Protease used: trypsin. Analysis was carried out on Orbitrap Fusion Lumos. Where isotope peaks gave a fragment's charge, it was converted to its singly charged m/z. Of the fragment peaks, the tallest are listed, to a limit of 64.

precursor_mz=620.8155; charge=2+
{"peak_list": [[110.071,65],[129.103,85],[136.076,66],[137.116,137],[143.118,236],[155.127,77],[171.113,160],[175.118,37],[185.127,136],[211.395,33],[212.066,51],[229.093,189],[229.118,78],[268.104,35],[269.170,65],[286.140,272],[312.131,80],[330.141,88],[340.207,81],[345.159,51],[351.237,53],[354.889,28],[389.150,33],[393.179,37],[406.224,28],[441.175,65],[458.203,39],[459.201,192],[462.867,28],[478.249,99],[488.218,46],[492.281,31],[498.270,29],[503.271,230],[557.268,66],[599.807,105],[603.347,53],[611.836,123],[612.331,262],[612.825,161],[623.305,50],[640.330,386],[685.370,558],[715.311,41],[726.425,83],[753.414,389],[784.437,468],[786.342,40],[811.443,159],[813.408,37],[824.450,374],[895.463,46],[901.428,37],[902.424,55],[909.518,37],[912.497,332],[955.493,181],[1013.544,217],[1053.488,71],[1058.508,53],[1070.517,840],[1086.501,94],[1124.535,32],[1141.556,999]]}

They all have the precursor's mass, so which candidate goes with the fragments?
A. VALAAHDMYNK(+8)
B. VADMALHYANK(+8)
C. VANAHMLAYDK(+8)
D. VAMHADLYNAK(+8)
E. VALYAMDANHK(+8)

Result: B, VADMALHYANK(+8). Totals of matched b and y ions: 6 for A, 16 for B, 5 for C, 8 for D and 6 for E.

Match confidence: very strong
Peaks accounted for:
y1 +K(+8): 155.13
y2 +N: 269.17
y3 +A: 340.21
y4 +Y: 503.27
y5 +H: 640.33
y6 +L: 753.41
y7 +A: 824.45
y8 +M: 955.49
y8++: 478.25
y9 +D: 1070.52
y10 +A: 1141.56
b2 +VA: 171.11
b3 +D: 286.14
b5 +MA: 488.22
b8 +LHY: 901.43
b10 +AN: 1086.50
y1-H2O: 137.12
y5-NH3: 623.31
y9-NH3: 1053.49
y10-NH3: 1124.54
a2: 143.12
a10: 1058.51
AL internal: 185.13
ADMA internal: 389.15
H immonium: 110.07
Y immonium: 136.08